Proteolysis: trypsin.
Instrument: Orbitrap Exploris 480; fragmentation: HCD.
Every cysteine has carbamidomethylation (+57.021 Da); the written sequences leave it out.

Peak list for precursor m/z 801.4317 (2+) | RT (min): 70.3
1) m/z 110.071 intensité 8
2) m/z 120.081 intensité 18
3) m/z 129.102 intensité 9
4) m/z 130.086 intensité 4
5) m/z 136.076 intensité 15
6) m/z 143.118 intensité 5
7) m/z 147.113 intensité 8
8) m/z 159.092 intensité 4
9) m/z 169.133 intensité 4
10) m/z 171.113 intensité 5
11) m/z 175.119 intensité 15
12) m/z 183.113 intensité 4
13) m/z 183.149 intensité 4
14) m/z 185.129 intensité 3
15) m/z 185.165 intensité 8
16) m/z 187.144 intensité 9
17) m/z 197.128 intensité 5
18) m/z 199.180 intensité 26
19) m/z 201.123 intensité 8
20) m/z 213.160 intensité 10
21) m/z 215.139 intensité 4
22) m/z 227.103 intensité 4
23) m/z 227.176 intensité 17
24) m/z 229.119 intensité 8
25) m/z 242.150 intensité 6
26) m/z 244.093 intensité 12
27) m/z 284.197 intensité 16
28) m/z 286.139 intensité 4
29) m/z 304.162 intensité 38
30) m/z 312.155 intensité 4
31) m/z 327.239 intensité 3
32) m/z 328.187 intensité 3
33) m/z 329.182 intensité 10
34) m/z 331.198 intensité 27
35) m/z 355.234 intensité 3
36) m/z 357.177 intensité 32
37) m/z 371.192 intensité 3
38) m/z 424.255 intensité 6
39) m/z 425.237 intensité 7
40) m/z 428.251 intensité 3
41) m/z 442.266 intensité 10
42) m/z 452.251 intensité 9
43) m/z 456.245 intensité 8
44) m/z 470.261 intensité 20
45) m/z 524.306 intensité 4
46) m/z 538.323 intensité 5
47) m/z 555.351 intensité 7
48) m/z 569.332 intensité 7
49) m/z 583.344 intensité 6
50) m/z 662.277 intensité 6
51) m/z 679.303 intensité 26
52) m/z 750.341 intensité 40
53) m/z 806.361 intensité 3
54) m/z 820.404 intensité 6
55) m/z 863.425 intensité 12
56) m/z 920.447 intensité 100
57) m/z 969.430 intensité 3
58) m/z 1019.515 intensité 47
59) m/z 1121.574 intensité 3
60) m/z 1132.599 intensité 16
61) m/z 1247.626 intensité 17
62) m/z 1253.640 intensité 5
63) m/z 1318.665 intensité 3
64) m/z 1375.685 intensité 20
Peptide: LLGADLVGIAPYDER (0.99)
Theoretical neutral mass: 1600.8461 Da | Precursor mass error: +1.7 ppm | Share of listed intensity explained: 75% | Bond coverage: 11 of 14 | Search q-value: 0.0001 | Residues the ladder does not order: P11-D13
Matched peaks: y8 920.447, y9 1019.515, y6 750.341, y2 304.162, internal LGAD 357.177, a2 199.180, y5 679.303, b5 470.261, y13 1375.685, b2 227.176, y11 1247.626, y10 1132.599, b3 284.197, y1 175.119, immonium Y 136.076, internal GAD 244.093, y7 863.425, a5 442.266, internal LV 213.160, b5-18 452.251, internal DL-28 201.123, internal DL 229.119, internal LV-28 185.165, a6 555.351, internal LGA 242.150, y5-17 662.277, b6 583.344, internal LG 171.113, internal LG-28 143.118, internal IA 185.129, internal DLV 328.187, a4 327.239, b4 355.234, y12 1318.665